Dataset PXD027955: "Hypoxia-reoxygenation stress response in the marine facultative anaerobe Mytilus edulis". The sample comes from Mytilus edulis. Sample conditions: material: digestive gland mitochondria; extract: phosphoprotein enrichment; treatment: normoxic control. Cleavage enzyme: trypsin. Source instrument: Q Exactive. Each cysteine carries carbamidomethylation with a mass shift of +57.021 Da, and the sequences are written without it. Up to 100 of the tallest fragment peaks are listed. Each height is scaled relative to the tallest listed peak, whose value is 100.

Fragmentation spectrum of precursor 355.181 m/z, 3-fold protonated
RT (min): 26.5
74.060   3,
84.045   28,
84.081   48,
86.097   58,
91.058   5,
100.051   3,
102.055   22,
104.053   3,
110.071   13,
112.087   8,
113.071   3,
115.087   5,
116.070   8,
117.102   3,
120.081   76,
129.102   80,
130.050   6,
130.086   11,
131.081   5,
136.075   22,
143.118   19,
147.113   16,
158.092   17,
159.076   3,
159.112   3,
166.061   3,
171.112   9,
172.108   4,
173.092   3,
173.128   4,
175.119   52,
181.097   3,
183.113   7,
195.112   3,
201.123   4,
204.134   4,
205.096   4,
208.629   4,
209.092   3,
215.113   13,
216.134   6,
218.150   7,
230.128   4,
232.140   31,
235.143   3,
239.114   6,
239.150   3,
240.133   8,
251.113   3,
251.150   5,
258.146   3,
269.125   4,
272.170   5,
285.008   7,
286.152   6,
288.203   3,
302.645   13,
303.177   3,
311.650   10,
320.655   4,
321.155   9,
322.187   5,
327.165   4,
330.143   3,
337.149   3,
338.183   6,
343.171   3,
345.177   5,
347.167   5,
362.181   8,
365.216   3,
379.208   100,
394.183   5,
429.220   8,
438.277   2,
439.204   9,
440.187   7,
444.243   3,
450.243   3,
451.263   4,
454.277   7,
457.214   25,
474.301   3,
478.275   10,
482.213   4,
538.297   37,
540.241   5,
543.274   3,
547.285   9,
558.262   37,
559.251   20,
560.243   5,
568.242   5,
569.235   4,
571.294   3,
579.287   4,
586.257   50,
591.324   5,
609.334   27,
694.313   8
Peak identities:
ion	m/z
y1	175.119
y2	232.140
y3	379.208
y4	478.275
b2	286.152
b3	343.171
b4	457.214
b5	586.257
y1-NH3	158.092
y2-NH3	215.113
y3-NH3	362.181
b2-NH3	269.125
b4-H2O	439.204
b4-NH3	440.187
b5-H2O	568.242
b5-NH3	569.235
a1	102.055
a4	429.220
a5	558.262
immonium E-H2O	84.045
immonium R-NH3	112.087
immonium F	120.081
Leading candidate: ERGNEVFGR
Estimated confidence: firm
Mods: none
Chemical formula: C44H70N16O15
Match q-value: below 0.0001
From protein: peptidylprolyl isomerase (MEDL_14787, A0A8S3QSY8)
Residues: 372-380
Organism: Mytilus edulis
Precursor neutral mass: 1062.521 Da
Order not fixed by the main ion series: E1-R2